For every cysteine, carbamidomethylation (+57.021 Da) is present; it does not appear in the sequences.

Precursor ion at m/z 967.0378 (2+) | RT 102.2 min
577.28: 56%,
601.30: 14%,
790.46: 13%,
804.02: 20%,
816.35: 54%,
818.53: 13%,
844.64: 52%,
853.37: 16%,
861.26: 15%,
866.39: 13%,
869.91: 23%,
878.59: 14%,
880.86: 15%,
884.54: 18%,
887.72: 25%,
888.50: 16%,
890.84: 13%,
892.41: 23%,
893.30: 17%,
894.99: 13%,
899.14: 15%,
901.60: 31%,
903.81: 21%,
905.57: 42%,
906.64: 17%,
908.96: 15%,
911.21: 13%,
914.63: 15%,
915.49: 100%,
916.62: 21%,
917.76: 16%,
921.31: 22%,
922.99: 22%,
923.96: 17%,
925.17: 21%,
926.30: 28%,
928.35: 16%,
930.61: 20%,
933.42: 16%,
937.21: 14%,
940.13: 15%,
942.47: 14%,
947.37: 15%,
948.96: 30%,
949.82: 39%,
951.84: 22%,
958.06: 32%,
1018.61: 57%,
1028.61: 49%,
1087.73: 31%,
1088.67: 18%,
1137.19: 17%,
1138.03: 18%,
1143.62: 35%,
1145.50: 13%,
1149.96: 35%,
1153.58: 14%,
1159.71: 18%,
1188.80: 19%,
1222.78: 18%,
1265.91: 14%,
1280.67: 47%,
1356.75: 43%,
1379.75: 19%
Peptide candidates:
#1 NLVVQVHDLPQIPASRF (99%)
Formula: C88H141N25O24
Calculated monoisotopic mass: 1932.0581 Da
Precursor error: +1.5 ppm
From protein: Protocadherin Fat 4 (FAT4, Q6V0I7)
Protein's organism: Homo sapiens
Neutral mass: 1932.061 Da
Stretches of unproven order: N1-V3, V4-Q5, Q11-I12, P13-F17
Annotation: 577.28 y5; 818.53 y7; 915.49 y8; 1028.61 y9; 1143.62 y10; 1280.67 y11; 1379.75 y12; 804.02 y14++; 790.46 b7; 905.57 b8; 1018.61 b9; 1356.75 b12; 958.06 parent-H2O++; 906.64 b8 isotope; 916.62 y8 isotope

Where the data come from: The sample derives from Homo sapiens. Recorded for this sample: method: Orbitrap Fusion Lumos, chymotrypsin digest, CID. Peptides were produced with chymotrypsin as the protease. The data were collected using CID fragmentation. Fragment m/z values are accurate only to about 0.5.